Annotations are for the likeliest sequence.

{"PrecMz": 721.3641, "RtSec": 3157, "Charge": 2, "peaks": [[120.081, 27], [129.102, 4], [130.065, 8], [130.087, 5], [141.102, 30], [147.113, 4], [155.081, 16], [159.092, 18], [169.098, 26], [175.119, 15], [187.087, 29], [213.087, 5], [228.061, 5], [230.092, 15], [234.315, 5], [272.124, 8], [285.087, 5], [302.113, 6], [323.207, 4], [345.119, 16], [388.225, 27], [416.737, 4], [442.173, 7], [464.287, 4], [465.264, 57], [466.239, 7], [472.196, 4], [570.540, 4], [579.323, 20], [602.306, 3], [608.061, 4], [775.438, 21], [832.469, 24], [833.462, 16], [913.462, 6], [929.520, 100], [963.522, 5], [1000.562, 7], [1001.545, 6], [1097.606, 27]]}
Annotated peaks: 175.119 (y1 +R) | 466.239 (y3 +QY) | 579.323 (y4 +L) | 775.438 (y6 +PV) | 388.225 (y6++) | 832.469 (y7 +G) | 416.737 (y7++) | 929.520 (y8 +P) | 465.264 (y8++) | 1000.562 (y9 +A) | 1097.606 (y10 +P) | 230.092 (b1 +[+43.0058]-W) | 345.119 (b2 +D) | 442.173 (b3 +P) | 141.102 (int PA-CO) | 155.081 (int PG) | 169.098 (int PA) | 213.087 (int DP) | 464.287 (int PGPVL) | 159.092 (imm(W))
Candidate: [+43.0058]-WDPAPGPVLQYR
Assignment confidence: confident, 99%
PTMs: carbamylation on the N-terminus
Precursor mass error: -0.9 ppm
Bond coverage: 9 of 11
Protein's organism: Homo sapiens
Observed mass: 1440.714 Da
Residues the ladder does not order: P7-V8, Q10-Y11

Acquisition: The sample derives from Homo sapiens. Recorded for this sample: material: lung tissue; clinical group: lung squamous cell carcinoma tumor; method: label-free LC-MS/MS, Q Exactive, basic reversed-phase fractionation; fraction: bRPLC fraction 07. Digestion protease: trypsin. Method used for fragmentation: HCD.